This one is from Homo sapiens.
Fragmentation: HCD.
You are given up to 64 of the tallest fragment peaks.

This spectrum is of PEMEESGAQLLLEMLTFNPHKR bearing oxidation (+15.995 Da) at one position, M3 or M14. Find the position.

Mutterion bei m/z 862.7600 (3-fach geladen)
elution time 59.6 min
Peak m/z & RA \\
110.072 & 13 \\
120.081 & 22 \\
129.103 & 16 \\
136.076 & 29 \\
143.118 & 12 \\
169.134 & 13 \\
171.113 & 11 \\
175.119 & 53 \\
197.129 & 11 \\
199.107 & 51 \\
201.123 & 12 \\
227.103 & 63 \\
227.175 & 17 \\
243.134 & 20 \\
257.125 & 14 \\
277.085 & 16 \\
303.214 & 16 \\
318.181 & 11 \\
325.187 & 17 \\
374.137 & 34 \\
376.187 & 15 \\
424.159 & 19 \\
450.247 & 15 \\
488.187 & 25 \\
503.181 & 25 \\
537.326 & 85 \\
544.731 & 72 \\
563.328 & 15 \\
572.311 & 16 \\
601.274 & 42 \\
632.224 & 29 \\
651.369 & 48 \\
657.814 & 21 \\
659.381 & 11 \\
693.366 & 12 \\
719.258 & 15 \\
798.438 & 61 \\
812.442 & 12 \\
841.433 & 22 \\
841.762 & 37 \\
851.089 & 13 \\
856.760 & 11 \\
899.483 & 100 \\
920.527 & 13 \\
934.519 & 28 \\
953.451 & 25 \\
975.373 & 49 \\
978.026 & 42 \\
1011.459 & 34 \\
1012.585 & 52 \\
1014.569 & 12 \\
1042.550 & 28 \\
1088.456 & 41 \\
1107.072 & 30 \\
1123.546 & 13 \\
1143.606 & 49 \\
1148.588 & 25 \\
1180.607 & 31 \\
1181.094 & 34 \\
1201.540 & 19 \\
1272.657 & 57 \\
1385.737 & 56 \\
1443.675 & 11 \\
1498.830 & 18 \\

Placement on M3 fits b9 at 975.373, y10 at 1272.657 and y11 at 1385.737; placement on M14 does not. The modified residue is M3: PEM[+15.9949]EESGAQLLLEMLTFNPHKR.

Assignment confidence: firm
What each peak is: 175.119 -> y1, 303.214 -> y2, 537.326 -> y4, 651.369 -> y5, 798.438 -> y6, 899.483 -> y7, 450.247 -> y7++, 1143.606 -> y9, 572.311 -> y9++, 1272.657 -> y10, 1385.737 -> y11, 693.366 -> y11++, 1498.830 -> y12, 934.519 -> y16++, 978.026 -> y17++, 1042.550 -> y18++, 1107.072 -> y19++, 227.103 -> b2, 374.137 -> b3, 503.181 -> b4, 632.224 -> b5, 719.258 -> b6, 975.373 -> b9, 1088.456 -> b10, 1201.540 -> b11, 1443.675 -> b13, 199.107 -> a2, 841.433 -> p-CH4SO+++, 856.760 -> p-H2O+++, 227.175 -> int. LL, 243.134 -> int. LE, 257.125 -> int. GAQ, 277.085 -> int. EM[+15.9949], 110.072 -> immonium H, 120.081 -> immonium F, 841.762 -> p-CH4SO+++ isotope